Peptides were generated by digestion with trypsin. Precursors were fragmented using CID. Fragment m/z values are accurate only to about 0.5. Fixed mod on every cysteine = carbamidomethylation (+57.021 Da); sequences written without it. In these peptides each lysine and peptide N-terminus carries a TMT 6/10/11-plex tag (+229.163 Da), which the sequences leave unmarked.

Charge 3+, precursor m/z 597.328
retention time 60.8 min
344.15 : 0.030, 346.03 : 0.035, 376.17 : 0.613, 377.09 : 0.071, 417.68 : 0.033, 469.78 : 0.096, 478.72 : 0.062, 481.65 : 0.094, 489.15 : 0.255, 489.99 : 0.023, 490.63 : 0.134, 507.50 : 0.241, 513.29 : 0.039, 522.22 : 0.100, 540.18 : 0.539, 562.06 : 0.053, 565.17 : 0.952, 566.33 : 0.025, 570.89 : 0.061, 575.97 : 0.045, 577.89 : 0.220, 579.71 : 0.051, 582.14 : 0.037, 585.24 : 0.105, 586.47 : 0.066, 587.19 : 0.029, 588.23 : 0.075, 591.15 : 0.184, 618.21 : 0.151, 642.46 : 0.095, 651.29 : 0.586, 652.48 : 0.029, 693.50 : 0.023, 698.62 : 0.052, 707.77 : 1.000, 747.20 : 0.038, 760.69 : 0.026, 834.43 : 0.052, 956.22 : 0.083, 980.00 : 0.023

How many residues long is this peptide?
The peptide is 12 residues long.

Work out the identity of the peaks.
376.17 (y1), 489.15 (y2), 747.20 (y4), 834.43 (y5), 417.68 (y5²⁺), 344.15 (b1), 956.22 (b7), 478.72 (b7²⁺), 522.22 (b8²⁺), 651.29 (b10²⁺), 707.77 (b11²⁺), 469.78 (b7-H2O²⁺), 513.29 (b8-H2O²⁺), 577.89 (b9-H2O²⁺), 642.46 (b10-H2O²⁺), 618.21 (y3 or y9²⁺), 591.15 (p-H2O³⁺), 377.09 (y1 M+1), 489.99 (y2 M+1)

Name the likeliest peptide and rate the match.
NPNNSSLSEEIK (99%)

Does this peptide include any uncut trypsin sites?
Missed sites: 0.